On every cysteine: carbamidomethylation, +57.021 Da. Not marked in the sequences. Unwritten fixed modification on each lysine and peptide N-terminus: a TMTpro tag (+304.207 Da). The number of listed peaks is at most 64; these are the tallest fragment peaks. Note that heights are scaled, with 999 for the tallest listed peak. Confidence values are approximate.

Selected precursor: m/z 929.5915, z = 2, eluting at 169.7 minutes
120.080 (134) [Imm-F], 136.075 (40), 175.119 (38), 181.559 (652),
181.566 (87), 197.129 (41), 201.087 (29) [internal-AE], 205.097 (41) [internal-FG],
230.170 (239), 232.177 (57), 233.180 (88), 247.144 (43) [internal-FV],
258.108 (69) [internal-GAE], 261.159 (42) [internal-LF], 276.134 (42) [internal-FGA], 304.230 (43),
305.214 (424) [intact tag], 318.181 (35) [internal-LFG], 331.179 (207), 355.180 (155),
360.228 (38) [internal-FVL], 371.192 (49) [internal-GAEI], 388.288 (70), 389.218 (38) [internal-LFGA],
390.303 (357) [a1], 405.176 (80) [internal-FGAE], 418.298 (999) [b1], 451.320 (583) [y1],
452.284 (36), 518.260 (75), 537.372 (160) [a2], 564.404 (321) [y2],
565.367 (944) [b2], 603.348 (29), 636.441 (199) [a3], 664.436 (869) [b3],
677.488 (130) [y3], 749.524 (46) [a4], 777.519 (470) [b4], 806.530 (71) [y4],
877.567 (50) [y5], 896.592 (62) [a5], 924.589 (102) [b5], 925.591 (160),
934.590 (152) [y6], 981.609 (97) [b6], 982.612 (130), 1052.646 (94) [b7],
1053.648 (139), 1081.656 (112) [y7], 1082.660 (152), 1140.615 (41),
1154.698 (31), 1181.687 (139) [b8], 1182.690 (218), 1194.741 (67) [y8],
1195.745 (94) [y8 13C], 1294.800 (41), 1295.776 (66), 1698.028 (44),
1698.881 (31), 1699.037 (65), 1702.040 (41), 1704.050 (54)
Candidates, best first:
  LFVLFGAEILK: very high
PTMs: only the fixed ones
Formula: C79[13C]14H150N14[15N]4O20
Monoisotopic mass: 1857.1625 Da
Precursor mass error: +3.2 ppm
Observed mass: 1857.168 Da
Order taken from the database: none

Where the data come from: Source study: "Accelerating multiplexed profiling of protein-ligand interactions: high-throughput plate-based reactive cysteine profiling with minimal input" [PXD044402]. The origin of the sample is Homo sapiens. Recorded for this sample: strain: HEK293T; material: cell lysate; extract: DBIA-labelled cysteine peptides, streptavidin enrichment. The proteins had been digested by trypsin. Instrument: Orbitrap Eclipse; fragmentation: HCD.